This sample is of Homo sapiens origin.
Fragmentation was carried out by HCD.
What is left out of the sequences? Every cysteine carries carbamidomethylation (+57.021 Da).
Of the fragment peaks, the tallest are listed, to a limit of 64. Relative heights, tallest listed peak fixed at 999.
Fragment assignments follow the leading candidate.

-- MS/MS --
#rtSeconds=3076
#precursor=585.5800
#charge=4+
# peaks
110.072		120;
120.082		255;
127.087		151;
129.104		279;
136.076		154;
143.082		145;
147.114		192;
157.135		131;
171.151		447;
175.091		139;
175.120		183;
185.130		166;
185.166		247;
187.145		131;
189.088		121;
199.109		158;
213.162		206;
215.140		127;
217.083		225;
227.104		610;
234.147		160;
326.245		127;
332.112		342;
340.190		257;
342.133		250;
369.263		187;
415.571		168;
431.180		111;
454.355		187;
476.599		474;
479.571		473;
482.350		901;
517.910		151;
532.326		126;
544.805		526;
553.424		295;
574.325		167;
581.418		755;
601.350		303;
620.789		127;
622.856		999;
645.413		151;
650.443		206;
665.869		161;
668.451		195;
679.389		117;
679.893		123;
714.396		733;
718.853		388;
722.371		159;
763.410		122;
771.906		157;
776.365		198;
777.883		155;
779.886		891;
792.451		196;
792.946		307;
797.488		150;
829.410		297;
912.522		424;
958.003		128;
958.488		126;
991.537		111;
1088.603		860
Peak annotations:
b2-NH3^2+	120.08
y1-H2O	129.10
Imm-Y	136.08
y1	147.11
y2	234.15
internal-VLI	326.25
internal-SED	332.11
internal-PEL	340.19
internal-EDP	342.13
b3	369.26
internal-VSED	431.18
a4	454.36
y12^3+	476.60
b4	482.35
y9^2+	544.81
a5	553.42
b5	581.42
y10^2+	601.35
b6-H2O	650.44
y11^2+	665.87
b6	668.45
y12^2+	714.40
y13^2+	771.91
b7	797.49
b8	912.52
y9	1088.60
Top hit: RVLIVSEDPELPYMRPPLSK (0.99)
PTMs: none | Chemical formula: C106H175N27O30S | Mass error: +8.1 ppm | Share of listed intensity explained: 49% | Taxon: Homo sapiens